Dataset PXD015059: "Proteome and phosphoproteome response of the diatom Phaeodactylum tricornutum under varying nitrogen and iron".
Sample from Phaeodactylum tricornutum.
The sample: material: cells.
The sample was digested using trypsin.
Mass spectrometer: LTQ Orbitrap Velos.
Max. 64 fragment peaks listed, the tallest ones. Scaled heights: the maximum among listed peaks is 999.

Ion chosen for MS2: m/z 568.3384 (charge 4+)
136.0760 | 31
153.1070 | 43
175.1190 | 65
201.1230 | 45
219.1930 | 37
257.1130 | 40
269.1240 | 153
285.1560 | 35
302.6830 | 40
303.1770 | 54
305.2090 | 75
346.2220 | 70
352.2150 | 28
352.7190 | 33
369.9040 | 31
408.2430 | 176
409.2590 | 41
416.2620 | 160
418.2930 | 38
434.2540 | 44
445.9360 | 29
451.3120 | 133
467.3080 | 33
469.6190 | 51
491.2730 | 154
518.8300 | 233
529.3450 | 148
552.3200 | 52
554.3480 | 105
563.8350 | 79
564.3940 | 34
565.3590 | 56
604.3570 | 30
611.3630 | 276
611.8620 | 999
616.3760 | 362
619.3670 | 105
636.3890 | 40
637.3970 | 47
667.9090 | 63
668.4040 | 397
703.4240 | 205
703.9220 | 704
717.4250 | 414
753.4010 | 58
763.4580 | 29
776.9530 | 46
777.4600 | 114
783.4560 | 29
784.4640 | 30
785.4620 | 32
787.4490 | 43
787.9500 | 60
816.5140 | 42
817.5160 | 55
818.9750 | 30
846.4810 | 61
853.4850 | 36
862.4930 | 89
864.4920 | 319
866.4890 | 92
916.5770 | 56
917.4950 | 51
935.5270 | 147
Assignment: (itraq8)-EGIK(itraq8)ADIAFTSLLQR (prob. 0.99)
Elemental formula: C88[13C]14H172N26[15N]2O29 | Precursor error: -0.5 ppm | Bond coverage: 14 of 14 | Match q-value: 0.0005 | Residues the ladder does not order: none
Assigned peaks:
175.12,y1
303.18,y2
416.26,y3
529.35,y4
616.38,y5
717.43,y6
864.49,y7
935.53,y8
434.25,b1
491.27,b2
604.36,b3
518.83,b4^2+
554.35,b5^2+
611.86,b6^2+
668.40,b7^2+
703.92,b8^2+
777.46,b9^2+
846.48,y7-H2O
818.98,b10-H2O^2+
862.49,b11-H2O^2+
563.84,precursor-H2O^4+
201.12,internal SL
619.37,internal K(itraq8)AD
305.21,cleaved tag